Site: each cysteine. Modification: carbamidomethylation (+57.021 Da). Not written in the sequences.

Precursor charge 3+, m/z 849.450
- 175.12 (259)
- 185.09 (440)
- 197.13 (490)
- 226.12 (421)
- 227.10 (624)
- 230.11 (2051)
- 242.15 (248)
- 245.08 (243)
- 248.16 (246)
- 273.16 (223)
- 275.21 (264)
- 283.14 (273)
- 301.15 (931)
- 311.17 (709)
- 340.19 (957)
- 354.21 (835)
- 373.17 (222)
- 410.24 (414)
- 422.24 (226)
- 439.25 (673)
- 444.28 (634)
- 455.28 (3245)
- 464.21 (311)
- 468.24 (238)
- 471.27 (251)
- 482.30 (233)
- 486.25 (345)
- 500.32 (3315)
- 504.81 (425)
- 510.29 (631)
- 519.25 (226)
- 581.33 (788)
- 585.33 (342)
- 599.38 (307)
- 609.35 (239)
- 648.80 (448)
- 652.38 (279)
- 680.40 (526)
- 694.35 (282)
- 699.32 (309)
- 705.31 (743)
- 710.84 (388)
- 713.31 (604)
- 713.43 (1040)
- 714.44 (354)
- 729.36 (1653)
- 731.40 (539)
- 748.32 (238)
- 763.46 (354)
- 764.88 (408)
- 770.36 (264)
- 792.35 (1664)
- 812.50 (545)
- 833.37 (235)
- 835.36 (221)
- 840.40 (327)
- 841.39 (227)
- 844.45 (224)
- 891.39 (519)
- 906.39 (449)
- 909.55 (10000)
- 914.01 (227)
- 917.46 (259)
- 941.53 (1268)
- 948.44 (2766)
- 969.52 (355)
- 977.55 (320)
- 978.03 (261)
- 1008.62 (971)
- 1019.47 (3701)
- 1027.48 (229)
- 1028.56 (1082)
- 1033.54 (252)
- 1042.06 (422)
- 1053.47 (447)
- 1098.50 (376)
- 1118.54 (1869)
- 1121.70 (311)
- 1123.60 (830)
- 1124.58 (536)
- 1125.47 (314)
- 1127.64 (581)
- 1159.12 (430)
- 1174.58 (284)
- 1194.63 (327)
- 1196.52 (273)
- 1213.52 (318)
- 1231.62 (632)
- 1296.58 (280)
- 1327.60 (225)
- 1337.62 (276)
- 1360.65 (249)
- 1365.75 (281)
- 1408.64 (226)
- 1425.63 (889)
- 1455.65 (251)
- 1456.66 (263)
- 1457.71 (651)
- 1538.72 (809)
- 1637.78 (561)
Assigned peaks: [(909.55, "y8"), (500.32, "y4"), (455.28, "y8 2+"), (230.11, "b3"), (713.43, "y6"), (1008.62, "y9"), (301.15, "b4"), (1425.63, "b13"), (354.21, "int(PQK)"), (1123.60, "y19 2+"), (1538.72, "b14"), (311.17, "int(PVN)"), (439.25, "int(ELVP)"), (713.31, "b13 2+"), (1637.78, "b15"), (812.50, "y7"), (197.13, "int(VP)"), (906.39, "b9"), (648.80, "b12 2+"), (1053.47, "b10"), (1159.12, "y20 2+"), (504.81, "y9 2+"), (1042.06, "y18 2+"), (226.12, "int(PQ)"), (410.24, "int(VPVN)"), (486.25, "int(KDEL)"), (1194.63, "y21 2+"), (464.21, "b5"), (1121.70, "y10"), (599.38, "y5"), (1365.75, "y12"), (1296.58, "b12"), (283.14, "b4-H2O"), (275.21, "y2"), (917.46, "b17 2+"), (1033.54, "y18-NH3 2+"), (242.15, "y4-NH3 2+"), (245.08, "int(DE)"), (273.16, "a4"), (373.17, "int(KDE)"), (835.36, "b8")]
Suggested sequence: SAAAYEQNAFKDELVPVNVPQKK (99%)
Modifications: none
Elemental formula: C114H180N30O36
Share of listed intensity explained: 52%
Backbone bonds with an ion: 17 of 22
Source protein: acetyl-CoA C-acetyltransferase (100117970, A0A7M7Q6S2)
Location: 204-226
Observed mass: 2545.328 Da
Probably co-isolated: VAAPELVAGVSGESEQR, 2+, precursor 849.94. Ions: y1 175.12, b5 468.24, y4 519.25, b6 581.33, y6 705.31, y7 792.35, y9 948.44, y10 1019.47, y11 1118.54, y12 1231.62, y14 1457.71

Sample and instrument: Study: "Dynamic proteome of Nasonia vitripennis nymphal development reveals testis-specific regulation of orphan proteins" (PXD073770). Organism of origin: Nasonia vitripennis. Proteins were subjected to digestion with trypsin. MS instrument: Q Exactive HF.